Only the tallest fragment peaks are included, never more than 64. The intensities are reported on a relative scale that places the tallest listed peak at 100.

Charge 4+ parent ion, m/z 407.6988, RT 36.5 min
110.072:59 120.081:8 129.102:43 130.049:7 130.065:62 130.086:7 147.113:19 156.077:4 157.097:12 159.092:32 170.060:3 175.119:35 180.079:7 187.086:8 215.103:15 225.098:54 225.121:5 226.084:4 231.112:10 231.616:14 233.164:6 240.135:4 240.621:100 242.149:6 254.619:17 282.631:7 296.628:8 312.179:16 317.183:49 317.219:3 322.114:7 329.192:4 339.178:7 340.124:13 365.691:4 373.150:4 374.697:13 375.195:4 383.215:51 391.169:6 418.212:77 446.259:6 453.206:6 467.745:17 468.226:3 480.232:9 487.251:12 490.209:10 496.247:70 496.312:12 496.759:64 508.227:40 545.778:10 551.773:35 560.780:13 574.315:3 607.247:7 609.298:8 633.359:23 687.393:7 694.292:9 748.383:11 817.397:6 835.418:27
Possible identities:
- HSPWEGVSDHLAHR (confident, 99%)
Monoisotopic mass: 1626.7651 Da
Precursor error: +0.6 ppm
Matched intensity: 56%
Bond coverage: 9 of 13
Fragment assignments:
110.072 59 immonium H
120.081 8 ?
129.102 43 internal-GV-28
130.049 7 ?
130.065 62 ?
130.086 7 ?
147.113 19 ?
156.077 4 ?
157.097 12 internal-GV
159.092 32 immonium W
170.060 3 ?
175.119 35 y1
180.079 7 ?
187.086 8 ?
215.103 15 ?
225.098 54 b2
225.121 5 ?
226.084 4 ?
231.112 10 ?
231.616 14 ?
233.164 6 ?
240.135 4 ?
240.621 100 ?
242.149 6 ?
254.619 17 b4^2+
282.631 7 ?
296.628 8 ?
312.179 16 y2
317.183 49 y5^2+
317.219 3 ?
322.114 7 internal-SDH-18
329.192 4 ?
339.178 7 ?
340.124 13 internal-SDH
365.691 4 y6-18^2+
373.150 4 internal-WEG
374.697 13 y6^2+
375.195 4 ?
383.215 51 y3
391.169 6 ?
418.212 77 y7^2+
446.259 6 ?
453.206 6 ?
467.745 17 y8^2+
468.226 3 ?
480.232 9 a4
487.251 12 y9-18^2+
490.209 10 ?
496.247 70 ?
496.312 12 ?
496.759 64 ?
508.227 40 b4
545.778 10 ?
551.773 35 y10-18^2+
560.780 13 y10^2+
574.315 3 ?
607.247 7 ?
609.298 8 ?
633.359 23 y5
687.393 7 ?
694.292 9 b6
748.383 11 y6
817.397 6 y7-18
835.418 27 y7

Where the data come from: Biological source: Homo sapiens. The protease used was trypsin. The fragmentation method was HCD.